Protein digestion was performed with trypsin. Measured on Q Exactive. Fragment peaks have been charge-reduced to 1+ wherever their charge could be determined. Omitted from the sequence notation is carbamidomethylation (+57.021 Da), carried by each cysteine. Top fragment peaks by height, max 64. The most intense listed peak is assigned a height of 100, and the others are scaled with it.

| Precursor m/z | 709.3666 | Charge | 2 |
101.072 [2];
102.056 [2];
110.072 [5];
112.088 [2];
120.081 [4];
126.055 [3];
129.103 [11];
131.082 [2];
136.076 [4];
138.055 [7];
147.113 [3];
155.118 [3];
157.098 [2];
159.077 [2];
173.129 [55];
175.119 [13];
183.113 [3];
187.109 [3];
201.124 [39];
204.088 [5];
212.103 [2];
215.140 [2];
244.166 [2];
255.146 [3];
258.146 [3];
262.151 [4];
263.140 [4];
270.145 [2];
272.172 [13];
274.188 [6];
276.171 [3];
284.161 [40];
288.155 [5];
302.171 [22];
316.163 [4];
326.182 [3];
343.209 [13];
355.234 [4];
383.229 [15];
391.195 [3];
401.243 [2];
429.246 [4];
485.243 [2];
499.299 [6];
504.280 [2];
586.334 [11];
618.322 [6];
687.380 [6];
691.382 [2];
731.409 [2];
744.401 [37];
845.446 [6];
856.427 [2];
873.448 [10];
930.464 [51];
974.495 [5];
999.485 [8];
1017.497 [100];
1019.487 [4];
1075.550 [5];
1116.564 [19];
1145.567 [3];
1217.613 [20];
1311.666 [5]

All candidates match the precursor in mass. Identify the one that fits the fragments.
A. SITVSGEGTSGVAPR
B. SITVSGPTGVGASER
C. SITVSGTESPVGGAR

Chosen: A (SITVSGEGTSGVAPR). Matched b and y fragment ions: 15 for A, 11 for B and 9 for C.

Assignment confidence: very high, 99%
Explained peaks:
- imm(E), 102.056
- imm(R-NH3), 112.088
- int. GV-CO, 129.103
- int. GT-CO, 131.082
- int. GV, 157.098
- int. GT, 159.077
- a2, 173.129
- y1, 175.119
- b2-H2O, 183.113
- int. VS, 187.109
- b2, 201.124
- int. IT, 215.140
- y2-NH3, 255.146
- int. TVS-H2O, 270.145
- y2, 272.172
- b3-H2O, 284.161
- int. TVS, 288.155
- b3, 302.171
- y3-NH3, 326.182
- y3, 343.209
- b4-H2O, 383.229
- b4, 401.243
- y5, 499.299
- y6, 586.334
- y7, 687.380
- y8, 744.401
- y9, 873.448
- y10, 930.464
- y11-H2O, 999.485
- y11, 1017.497
- y12, 1116.564
- y13, 1217.613